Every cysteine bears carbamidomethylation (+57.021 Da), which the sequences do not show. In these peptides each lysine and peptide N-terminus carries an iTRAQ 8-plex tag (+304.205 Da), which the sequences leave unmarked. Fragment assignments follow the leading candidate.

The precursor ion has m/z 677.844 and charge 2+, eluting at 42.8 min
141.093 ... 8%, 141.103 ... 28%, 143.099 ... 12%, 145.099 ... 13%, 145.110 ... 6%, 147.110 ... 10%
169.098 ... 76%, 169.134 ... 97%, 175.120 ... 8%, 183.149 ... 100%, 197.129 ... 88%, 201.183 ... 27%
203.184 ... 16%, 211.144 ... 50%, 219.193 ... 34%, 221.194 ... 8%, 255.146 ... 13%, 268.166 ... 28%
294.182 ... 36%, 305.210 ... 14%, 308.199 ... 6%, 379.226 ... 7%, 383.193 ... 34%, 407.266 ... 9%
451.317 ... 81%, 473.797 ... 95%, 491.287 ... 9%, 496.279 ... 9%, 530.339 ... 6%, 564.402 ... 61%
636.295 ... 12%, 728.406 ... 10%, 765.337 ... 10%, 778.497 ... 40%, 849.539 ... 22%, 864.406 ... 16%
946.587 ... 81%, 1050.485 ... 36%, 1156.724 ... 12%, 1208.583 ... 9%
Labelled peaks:
175.120: y1 +R
636.295: y5
765.337: y6 +E
864.406: y7 +V
255.146: y2-NH3
Best match: WVEFGCPR
Match confidence: probable, 90%
Next best: -
PTMs: only the fixed ones
Molecular formula: C55[13C]7H91N16[15N]O15S
Calculated monoisotopic mass: 1353.6806 Da
Neutral mass: 1353.673 Da
Order not fixed by the main ion series: F4-P7

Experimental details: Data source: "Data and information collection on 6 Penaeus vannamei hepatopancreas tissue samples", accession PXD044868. Origin (species): Penaeus vannamei. Conditions of this sample: material: hepatopancreas; treatment: white spot syndrome virus infection; time: 12 h post infection. Enzyme: trypsin. The measurements were made on Q Exactive HF.